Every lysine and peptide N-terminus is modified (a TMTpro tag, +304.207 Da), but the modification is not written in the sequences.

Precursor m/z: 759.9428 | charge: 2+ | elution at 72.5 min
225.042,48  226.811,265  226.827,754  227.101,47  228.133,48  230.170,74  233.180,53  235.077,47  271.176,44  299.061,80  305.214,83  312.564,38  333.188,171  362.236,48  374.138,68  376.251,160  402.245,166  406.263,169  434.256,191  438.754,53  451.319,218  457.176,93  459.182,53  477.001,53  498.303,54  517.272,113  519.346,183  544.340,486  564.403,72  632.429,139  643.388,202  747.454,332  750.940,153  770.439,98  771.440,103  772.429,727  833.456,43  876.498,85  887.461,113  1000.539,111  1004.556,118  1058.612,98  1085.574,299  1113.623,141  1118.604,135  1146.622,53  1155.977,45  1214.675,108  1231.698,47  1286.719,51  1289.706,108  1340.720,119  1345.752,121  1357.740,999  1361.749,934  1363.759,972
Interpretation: TLLDEQNILR (confidence 0.99)
Mods: only the fixed ones
Formula: C60[13C]7H116N16[15N]2O21
Theoretical neutral mass: 1517.8738 Da
Error: -1.8 ppm
Backbone bonds with an ion: 7 of 9
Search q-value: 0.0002
Protein match: Uncharacterized RNA methyltransferase Bd2056 (Bd2056, Q6MLF5)
Protein's organism: Bdellovibrio bacteriovorus
Stretches of unproven order: I8-R10
Interpreted peaks:
* 271.176 = y2-NH3+
* 305.214 = tag ion
* 406.263 = b1+
* 498.303 = y4-NH3+
* 519.346 = b2+
* 632.429 = b3+
* 643.388 = y5+
* 747.454 = b4+
* 750.940 = p-H2O++
* 772.429 = y6+
* 876.498 = b5+
* 887.461 = y7+
* 1000.539 = y8+
* 1004.556 = b6+
* 1113.623 = y9+
* 1118.604 = b7+

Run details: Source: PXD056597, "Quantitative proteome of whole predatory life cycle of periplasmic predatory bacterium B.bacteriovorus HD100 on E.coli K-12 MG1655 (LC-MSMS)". Sample source (organism): Bdellovibrio bacteriovorus HD100. Experimental condition: strain: HD100 and K-12 MG1655; material: cell pellet; genotype: wild type; medium: Ca/HEPES buffer. The proteins were cleaved with trypsin. Spectra from Orbitrap Fusion Lumos.